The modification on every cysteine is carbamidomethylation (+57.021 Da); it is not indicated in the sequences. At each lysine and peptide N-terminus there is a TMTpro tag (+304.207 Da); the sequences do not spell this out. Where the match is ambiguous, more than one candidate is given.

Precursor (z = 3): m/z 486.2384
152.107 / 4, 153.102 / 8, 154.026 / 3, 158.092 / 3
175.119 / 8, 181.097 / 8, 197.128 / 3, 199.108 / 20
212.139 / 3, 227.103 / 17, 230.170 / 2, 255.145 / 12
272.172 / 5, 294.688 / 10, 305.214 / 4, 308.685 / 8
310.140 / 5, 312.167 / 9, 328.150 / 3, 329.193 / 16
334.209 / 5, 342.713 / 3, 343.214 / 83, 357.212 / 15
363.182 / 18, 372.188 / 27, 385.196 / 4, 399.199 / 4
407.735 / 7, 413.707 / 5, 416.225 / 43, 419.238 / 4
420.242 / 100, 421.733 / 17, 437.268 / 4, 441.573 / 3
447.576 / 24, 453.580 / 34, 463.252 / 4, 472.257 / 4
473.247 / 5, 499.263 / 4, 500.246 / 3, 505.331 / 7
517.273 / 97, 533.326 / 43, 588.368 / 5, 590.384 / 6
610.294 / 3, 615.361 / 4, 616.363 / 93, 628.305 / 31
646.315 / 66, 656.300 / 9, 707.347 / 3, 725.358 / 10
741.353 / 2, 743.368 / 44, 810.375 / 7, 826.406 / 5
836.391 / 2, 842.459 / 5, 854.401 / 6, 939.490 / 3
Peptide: DLT(+79.97)PETSGPR (0.99)
Chemical formula: C52[13C]7H99N14[15N]2O24P
Calculated mass: 1455.6931 Da
Mass error: +0.2 ppm
Share of listed intensity explained: 73%
Cleavages seen: 9 of 9
Taxon: Homo sapiens
Order not fixed by the main ion series: none
Marked peaks: 158.092 = y1-NH3, 175.119 = y1, 199.108 = int. PE-CO, 227.103 = int. PE, 255.145 = y2-NH3, 272.172 = y2, 305.214 = intact tag, 310.140 = int. PET-H2O, 312.167 = y3-NH3, 328.150 = int. PET, 329.193 = y3, 363.182 = y7-H2O++, 372.188 = y7++, 399.199 = y4-NH3, 413.707 = y8-H3PO4++, 416.225 = y4, 420.242 = b1, 453.580 = precursor-H3PO4+++, 499.263 = y5-H2O, 500.246 = y5-NH3, 505.331 = a2, 517.273 = y5, 533.326 = b2, 616.363 = b3-H3PO4, 628.305 = y6-H2O, 646.315 = y6, 725.358 = y7-H2O, 743.368 = y7, 826.406 = y8-H3PO4, 842.459 = b5-H3PO4, 939.490 = y9-H3PO4

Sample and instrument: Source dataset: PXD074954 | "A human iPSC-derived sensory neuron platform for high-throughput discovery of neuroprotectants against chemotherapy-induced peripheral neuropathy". The sample was taken from Homo sapiens. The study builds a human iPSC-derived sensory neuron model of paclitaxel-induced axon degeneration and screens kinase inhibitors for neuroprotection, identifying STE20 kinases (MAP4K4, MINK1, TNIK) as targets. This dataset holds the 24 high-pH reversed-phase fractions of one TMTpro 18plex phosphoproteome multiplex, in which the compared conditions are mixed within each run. The sample: run type: fraction series; extract: Fe-NTA phosphopeptide enrichment; fraction: 17. The digestion used trypsin. Mass spectrometer Orbitrap Ascend, fragmentation HCD.